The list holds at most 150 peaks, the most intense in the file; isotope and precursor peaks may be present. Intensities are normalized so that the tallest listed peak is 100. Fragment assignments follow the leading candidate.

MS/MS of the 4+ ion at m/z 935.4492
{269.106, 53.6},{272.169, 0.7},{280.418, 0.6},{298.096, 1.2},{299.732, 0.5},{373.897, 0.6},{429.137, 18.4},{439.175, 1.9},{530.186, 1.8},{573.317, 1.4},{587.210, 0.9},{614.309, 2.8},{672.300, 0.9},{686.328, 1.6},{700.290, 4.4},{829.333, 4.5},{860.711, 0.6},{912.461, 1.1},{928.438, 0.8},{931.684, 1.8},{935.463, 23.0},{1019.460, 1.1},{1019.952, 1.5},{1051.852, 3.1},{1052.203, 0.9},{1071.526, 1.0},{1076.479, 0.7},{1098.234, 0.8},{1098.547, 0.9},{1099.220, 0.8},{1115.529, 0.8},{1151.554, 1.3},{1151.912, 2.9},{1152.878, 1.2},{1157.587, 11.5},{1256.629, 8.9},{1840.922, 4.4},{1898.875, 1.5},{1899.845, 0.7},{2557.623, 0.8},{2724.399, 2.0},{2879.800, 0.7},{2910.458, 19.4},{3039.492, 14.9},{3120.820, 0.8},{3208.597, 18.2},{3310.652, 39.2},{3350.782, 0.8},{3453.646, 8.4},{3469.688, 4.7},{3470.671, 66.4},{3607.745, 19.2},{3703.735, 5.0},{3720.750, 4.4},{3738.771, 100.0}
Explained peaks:
272.169: y_2
573.317: y_5
1256.629: y_10
686.328: y_11++
1840.922: y_15
614.309: y_15+++
2724.399: y_23
2910.458: y_25
3039.492: y_26
3310.652: y_29
3470.671: y_30
3607.745: y_31
269.106: b_2
429.137: b_3
530.186: b_4
587.210: b_5
700.290: b_6
829.333: b_7
1898.875: b_17
912.461: y_15-NH3++
3453.646: y_30-NH3
672.300: a_6
3738.771: prec
298.096: int(HC[Carbamidomethyl])
Interpretation: MHC[Carbamidomethyl]TGLEGEGIKEIVEDARIEDRNHFEAMVPR, probability 0.90
Modifications: carbamidomethylation on C3
Formula: C157H252N48O52S3
Theoretical neutral mass: 3737.7712 Da
Explained intensity: 80%
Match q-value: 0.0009
From protein: Ferritin, Dps family protein (dps3, A0A060HM71)
Organism: Nitrososphaera viennensis
Neutral mass: 3737.768 Da

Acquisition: Biological source: Nitrososphaera viennensis EN76. Recorded for this sample: strain: EN76; material: cells; treatment: copper limitation (TETA chelator); time: 13 days; extract: TRIzol protein extract. Proteins were proteolysed with trypsin. Acquisition instrument: Q Exactive Plus. Charge deconvolution was applied to those fragments whose charge was readable.